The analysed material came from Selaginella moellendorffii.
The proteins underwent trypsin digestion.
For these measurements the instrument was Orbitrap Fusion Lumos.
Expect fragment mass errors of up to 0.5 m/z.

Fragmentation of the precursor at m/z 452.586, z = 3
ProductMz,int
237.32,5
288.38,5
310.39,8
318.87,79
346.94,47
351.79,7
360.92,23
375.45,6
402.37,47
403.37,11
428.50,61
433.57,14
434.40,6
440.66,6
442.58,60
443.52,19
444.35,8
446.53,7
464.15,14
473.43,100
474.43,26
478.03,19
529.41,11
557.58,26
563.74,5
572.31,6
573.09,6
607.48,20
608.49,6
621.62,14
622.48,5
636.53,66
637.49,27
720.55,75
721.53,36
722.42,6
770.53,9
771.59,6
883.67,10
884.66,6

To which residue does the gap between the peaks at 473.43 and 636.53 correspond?
Observed difference: 163.10. Matching residue: tyrosine (Y). Residue mass: 163.06.

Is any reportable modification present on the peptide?
No reportable modification.

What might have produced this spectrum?
  LVHEAGLYANLR | 99%

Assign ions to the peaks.
y4 (473.43) | y5++ (318.87) | b7 (720.55) | y5 (636.53) | b8++ (442.58) | y3 (402.37) | b7 isotope (721.53) | y5 isotope (637.49) | y4 isotope (474.43) | b7++ (360.92) | b6 (607.48) | b9++ (478.03) | b8-H2O++ (433.57) | y3 isotope (403.37) | b8 (883.67) | b7-H2O++ (351.79) | b6 isotope (608.49) | y10++ (572.31) | y6++ (375.45) | b8 isotope (884.66) | y4++ (237.32) | y2 (288.38)

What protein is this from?
Beta-galactosidase (SELMODRAFT_187747, D8TER1), residues 102 to 113 (not unique: other genes encoding it, 1).